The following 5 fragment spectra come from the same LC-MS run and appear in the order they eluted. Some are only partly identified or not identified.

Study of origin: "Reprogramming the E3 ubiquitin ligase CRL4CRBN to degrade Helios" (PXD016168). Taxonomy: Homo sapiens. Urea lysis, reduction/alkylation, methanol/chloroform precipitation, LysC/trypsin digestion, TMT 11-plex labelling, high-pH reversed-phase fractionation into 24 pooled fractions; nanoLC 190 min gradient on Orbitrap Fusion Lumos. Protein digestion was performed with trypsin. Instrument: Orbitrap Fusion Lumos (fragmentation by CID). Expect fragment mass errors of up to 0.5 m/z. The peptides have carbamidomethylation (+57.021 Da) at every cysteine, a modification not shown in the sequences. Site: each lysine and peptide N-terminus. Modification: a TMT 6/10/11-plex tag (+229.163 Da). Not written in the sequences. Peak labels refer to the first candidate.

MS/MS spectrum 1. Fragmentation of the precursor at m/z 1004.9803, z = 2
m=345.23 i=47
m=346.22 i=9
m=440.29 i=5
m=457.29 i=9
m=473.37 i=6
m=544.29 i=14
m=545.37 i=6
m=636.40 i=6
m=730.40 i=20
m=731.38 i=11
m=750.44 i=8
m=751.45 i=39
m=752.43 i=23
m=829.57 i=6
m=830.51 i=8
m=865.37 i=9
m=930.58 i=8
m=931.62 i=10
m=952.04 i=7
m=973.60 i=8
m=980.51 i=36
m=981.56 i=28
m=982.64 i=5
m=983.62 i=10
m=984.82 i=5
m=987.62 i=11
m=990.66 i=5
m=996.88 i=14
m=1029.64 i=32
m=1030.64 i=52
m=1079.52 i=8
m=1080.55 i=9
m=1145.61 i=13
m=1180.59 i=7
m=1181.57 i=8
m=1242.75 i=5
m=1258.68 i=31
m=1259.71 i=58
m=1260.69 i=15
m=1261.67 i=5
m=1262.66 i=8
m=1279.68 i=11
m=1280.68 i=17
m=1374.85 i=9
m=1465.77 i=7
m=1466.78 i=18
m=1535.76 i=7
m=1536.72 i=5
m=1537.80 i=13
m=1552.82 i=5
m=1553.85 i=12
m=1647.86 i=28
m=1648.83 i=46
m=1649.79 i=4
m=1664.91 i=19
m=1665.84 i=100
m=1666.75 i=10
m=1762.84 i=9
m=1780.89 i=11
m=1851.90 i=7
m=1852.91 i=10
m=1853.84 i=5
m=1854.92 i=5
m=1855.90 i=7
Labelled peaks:
* 457.29 = y(4)
* 544.29 = y(5)
* 730.40 = y(6)
* 829.57 = y(7)
* 930.58 = y(8)
* 1029.64 = y(9)
* 1258.68 = y(11)
* 1664.91 = y(14)
* 345.23 = b(1)
* 473.37 = b(2)
* 636.40 = b(3)
* 751.45 = b(4)
* 865.37 = b(5)
* 980.51 = b(6)
* 1079.52 = b(7)
* 1180.59 = b(8)
* 1279.68 = b(9)
* 1465.77 = b(10)
* 1552.82 = b(11)
* 440.29 = y(4)-NH3
* 1647.86 = y(14)-NH3
* 1262.66 = b(9)-NH3
* 1535.76 = b(11)-NH3
* 996.88 = parent-NH3^2
* 545.37 = y(5) iso1
* 731.38 = y(6) iso1
* 752.43 = b(4) iso1
* 981.56 = b(6) iso1
Possible sequences:
1. N[Deamidated]QYDNDVTVWSPQGR	high

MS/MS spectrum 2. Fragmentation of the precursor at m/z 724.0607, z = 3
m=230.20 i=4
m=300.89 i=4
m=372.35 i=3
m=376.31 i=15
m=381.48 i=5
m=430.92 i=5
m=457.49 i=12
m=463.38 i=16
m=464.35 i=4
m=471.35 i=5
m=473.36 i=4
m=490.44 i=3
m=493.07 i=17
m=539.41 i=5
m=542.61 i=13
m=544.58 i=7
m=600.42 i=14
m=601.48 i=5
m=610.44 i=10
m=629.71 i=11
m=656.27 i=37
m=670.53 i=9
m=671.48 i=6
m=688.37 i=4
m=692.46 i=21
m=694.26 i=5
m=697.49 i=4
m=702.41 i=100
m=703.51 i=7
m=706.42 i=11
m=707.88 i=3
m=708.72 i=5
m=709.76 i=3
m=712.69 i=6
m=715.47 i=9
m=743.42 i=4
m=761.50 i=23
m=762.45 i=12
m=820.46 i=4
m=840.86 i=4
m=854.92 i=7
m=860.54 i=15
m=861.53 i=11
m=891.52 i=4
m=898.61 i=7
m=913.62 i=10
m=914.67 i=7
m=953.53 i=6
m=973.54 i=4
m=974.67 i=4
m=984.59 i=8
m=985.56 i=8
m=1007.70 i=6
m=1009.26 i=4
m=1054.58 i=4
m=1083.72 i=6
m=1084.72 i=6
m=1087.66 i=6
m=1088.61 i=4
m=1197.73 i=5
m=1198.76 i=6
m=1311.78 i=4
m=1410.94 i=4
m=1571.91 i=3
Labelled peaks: nothing assigned
Possible sequences: unassigned

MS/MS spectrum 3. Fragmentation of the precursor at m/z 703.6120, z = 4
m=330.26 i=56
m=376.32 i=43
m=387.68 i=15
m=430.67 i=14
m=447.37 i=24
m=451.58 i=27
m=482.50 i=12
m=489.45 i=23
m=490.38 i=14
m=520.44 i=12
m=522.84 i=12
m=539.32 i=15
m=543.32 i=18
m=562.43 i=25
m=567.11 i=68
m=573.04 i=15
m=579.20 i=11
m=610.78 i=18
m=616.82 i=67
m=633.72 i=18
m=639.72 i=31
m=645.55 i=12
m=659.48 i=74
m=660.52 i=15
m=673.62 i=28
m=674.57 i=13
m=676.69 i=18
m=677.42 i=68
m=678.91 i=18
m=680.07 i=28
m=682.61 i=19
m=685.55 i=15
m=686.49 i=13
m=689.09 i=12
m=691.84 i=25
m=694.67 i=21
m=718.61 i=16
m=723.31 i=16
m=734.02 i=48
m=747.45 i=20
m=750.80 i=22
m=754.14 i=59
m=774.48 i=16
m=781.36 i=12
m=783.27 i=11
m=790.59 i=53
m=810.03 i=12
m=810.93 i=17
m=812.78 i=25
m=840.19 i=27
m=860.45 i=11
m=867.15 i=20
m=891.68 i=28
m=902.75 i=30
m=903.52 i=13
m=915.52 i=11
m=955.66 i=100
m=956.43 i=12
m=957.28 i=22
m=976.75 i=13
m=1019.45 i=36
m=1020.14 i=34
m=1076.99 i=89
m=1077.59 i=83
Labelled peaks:
* 376.32 = y(1)
* 447.37 = y(2)
* 562.43 = y(3)
* 659.48 = y(4)
* 330.26 = y(4)^2
* 774.48 = y(5)
* 902.75 = y(6)
* 676.69 = y(10)^2
* 734.02 = y(11)^2
* 790.59 = y(12)^2
* 840.19 = y(13)^2
* 976.75 = y(16)^2
* 747.45 = b(4)
* 860.45 = b(5)
* 673.62 = b(10)^2
* 891.68 = b(14)^2
* 955.66 = b(15)^2
* 1019.45 = b(16)^2
* 1076.99 = b(17)^2
* 660.52 = y(4) iso1
Possible sequences:
1. ICDQ[Deamidated]ISDAVLDAHLQQDPDAK	high

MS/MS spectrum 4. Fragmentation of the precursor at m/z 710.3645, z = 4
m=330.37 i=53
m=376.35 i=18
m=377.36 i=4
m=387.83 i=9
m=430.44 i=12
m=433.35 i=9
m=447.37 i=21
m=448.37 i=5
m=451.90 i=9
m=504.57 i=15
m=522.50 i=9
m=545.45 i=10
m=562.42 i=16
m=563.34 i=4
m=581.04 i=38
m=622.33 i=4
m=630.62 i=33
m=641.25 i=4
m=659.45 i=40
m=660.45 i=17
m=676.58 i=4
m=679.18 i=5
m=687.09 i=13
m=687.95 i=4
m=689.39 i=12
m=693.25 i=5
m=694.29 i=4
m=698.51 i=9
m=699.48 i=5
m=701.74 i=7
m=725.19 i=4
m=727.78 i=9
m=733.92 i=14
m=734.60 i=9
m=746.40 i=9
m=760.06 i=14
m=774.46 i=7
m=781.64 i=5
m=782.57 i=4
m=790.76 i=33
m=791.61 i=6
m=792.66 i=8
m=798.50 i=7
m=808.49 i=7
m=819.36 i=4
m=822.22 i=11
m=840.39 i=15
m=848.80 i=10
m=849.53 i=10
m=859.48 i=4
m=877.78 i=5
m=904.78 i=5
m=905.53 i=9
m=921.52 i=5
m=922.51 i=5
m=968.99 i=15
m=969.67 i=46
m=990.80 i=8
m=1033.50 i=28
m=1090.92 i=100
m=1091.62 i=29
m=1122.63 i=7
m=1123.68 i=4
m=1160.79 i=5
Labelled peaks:
* 376.35 = y(1)
* 447.37 = y(2)
* 562.42 = y(3)
* 659.45 = y(4)
* 330.37 = y(4)^2
* 774.46 = y(5)
* 387.83 = y(5)^2
* 451.90 = y(6)^2
* 676.58 = y(10)^2
* 733.92 = y(11)^2
* 790.76 = y(12)^2
* 840.39 = y(13)^2
* 990.80 = y(16)^2
* 698.51 = y(17)^3
* 746.40 = b(4)
* 859.48 = b(5)
* 1160.79 = b(8)
* 581.04 = b(8)^2
* 630.62 = b(9)^2
* 687.09 = b(10)^2
* 848.80 = b(13)^2
* 968.99 = b(15)^2
* 1033.50 = b(16)^2
* 1090.92 = b(17)^2
* 430.44 = b(5)^2 or y(2)-NH3
* 545.45 = y(3)-NH3 or b(7)^2
* 377.36 = y(1) iso1
* 448.37 = y(2) iso1
* 563.34 = y(3) iso1
* 660.45 = y(4) iso1
Possible sequences:
1. ICDQIS[Formyl]DAVLDAHLQQDPDAK	high

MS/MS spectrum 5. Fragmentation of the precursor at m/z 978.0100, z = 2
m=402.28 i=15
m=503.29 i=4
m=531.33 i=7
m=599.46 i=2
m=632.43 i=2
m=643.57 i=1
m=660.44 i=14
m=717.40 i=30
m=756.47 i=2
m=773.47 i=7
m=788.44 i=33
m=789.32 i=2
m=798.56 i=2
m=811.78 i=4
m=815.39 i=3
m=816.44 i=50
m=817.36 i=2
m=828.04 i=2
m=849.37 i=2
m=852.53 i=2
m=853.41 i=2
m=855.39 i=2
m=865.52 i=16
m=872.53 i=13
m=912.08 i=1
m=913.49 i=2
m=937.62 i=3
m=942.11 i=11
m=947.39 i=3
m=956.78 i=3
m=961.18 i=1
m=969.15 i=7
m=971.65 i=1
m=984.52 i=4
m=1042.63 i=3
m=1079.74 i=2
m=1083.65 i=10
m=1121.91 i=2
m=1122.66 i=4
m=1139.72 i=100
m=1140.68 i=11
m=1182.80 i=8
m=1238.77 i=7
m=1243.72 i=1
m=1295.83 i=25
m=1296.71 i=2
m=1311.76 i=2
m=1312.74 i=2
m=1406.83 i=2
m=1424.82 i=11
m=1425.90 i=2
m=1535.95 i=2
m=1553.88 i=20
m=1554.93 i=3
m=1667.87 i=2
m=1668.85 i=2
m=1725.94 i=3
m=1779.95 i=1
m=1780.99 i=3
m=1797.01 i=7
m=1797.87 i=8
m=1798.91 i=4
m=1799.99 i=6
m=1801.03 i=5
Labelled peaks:
* 773.47 = y(7)
* 872.53 = y(8)
* 1042.63 = y(10)
* 1139.72 = y(11)
* 1238.77 = y(12)
* 1295.83 = y(13)
* 1424.82 = y(14)
* 1553.88 = y(15)
* 402.28 = b(2)
* 531.33 = b(3)
* 717.40 = b(5)
* 816.44 = b(6)
* 913.49 = b(7)
* 984.52 = b(8)
* 1083.65 = b(9)
* 1182.80 = b(10)
* 1667.87 = b(15)
* 1780.99 = b(16)
* 1122.66 = y(11)-NH3
* 1406.83 = y(14)-H2O
* 1535.95 = y(15)-H2O
* 798.56 = b(6)-H2O
* 503.29 = a(3)
* 632.43 = a(4)
* 788.44 = a(6)
* 660.44 = y(6) or b(4)
* 969.15 = parent-H2O^2
* 817.36 = b(6) iso1
* 1140.68 = y(11) iso1
* 1296.71 = y(13) iso1
* 1425.90 = y(14) iso1
* 1554.93 = y(15) iso1
Possible sequences:
1. GDEEGVPAVVID[Dehydrated]MSGLR	low
2. GDEEGVPAVVIDMS[Dehydrated]GLR	very low